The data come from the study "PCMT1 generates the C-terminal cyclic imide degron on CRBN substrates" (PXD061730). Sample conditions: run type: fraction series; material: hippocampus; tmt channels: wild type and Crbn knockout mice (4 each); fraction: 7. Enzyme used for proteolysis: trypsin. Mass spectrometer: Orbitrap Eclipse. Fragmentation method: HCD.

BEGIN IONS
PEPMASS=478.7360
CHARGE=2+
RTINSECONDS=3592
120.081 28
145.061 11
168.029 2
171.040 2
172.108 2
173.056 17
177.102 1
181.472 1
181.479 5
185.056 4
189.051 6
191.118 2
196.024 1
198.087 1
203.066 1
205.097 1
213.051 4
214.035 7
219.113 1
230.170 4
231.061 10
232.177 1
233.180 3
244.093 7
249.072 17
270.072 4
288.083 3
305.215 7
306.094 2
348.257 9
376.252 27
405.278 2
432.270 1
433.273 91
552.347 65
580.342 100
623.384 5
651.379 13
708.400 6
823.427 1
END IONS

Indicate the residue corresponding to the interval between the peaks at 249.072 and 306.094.
Taking the difference yields 57.022, in agreement with glycine (G), residue mass 57.021.

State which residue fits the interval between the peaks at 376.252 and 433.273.
The observed gap, 57.021, agrees with the residue mass of glycine (G), 57.021.

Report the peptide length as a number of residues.
7 residues long.

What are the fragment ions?
249.072	y2 +DD
306.094	y3 +G
376.252	b1 +[+304.2071]-A
433.273	b2 +G
580.342	b3 +F
651.379	b4 +A
708.400	b5 +G
823.427	b6 +D
231.061	y2-H2O
288.083	y3-H2O
348.257	a1
405.278	a2
552.347	a3
623.384	a4
145.061	int. GD-CO
173.056	int. GD
177.102	int. GF-CO
191.118	int. FA-CO
205.097	int. GF
219.113	int. FA
244.093	int. AGD
120.081	imm(F)
305.215	cleaved tag

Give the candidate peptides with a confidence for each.
[+304.2071]-AGFAGDD
P(correct): 0.98
Competing matches: none found

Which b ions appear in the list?
b1, b2, b3, b4, b5 and b6.

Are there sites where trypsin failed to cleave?
No, none.

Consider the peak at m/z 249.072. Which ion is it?
m/z 249.072 is assigned as y2, that is, the last 2 residues (DD), charge 1+.